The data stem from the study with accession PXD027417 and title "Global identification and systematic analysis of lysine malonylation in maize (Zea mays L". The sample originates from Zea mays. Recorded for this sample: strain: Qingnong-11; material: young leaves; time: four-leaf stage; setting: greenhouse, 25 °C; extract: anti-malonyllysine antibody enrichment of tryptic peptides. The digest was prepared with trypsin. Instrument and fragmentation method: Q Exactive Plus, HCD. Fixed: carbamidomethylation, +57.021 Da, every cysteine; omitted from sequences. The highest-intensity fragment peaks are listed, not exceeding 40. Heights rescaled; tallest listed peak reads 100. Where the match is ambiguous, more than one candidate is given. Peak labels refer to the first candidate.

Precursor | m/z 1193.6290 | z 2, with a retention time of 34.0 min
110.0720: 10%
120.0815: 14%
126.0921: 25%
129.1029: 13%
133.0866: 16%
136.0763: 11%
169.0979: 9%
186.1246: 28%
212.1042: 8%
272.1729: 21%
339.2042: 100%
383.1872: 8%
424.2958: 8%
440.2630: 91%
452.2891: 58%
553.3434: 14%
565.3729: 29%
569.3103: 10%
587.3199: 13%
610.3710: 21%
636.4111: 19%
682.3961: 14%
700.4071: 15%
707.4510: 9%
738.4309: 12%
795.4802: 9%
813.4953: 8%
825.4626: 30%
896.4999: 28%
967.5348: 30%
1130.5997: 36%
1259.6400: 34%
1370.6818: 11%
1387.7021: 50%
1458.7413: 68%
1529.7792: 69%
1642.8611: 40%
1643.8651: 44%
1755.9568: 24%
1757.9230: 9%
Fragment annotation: 272.1729 is y2+; 440.2630 is y4+; 553.3434 is y5+; 610.3710 is y6+; 738.4309 is y7+; 825.4626 is y8+; 896.4999 is y9+; 967.5348 is y10+; 1130.5997 is y11+; 1259.6400 is y12+; 1387.7021 is y13+; 1458.7413 is y14+; 1529.7792 is y15+; 1642.8611 is y16+; 1755.9568 is y17+; 1370.6818 is y13-NH3+; 169.0979 is internal PA; 339.2042 is internal GLPA; 120.0815 is immonium F; 136.0763 is immonium Y; 1643.8651 is y16+ iso1
Best hit: FTPAK[+86.0004]LLAAQEYAASQGLPAPR [0.99]
PTMs: malonylation on K5
Molecular formula: C108H168N28O33
Theoretical neutral mass: 2385.2329 Da
Backbone bonds with an ion: 15 of 21